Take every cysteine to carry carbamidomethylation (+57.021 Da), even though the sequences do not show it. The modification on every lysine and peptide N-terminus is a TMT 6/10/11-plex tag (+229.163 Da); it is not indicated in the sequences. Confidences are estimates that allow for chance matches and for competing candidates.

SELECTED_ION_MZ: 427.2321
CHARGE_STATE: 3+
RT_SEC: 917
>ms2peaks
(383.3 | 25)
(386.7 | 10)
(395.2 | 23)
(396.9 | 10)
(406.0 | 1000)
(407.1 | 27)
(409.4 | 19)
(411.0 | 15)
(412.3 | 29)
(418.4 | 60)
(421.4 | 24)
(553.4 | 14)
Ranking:
  RMQEM[+15.9949]IAR [50%]
  RM[+15.9949]QEMIAR [40%]
The fragments leave the site open.
Protein's organism: Homo sapiens; Observed mass: 1278.674 Da
Fragment ions for the leading candidate:
precursor-18^3 421.4

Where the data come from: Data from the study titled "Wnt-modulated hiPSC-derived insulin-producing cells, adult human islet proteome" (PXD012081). The sample comes from Homo sapiens. Experimental condition: run type: fraction series; material: hiPSC-derived pancreatic endocrine cells and adult pancreatic islets (mixed in TMT pool); extract: basic pH reversed-phase peptide fraction. Digestion: trypsin. Mass spectrometer Orbitrap Fusion, fragmentation CID. Low-resolution MS/MS; allow 0.5 m/z on fragment masses.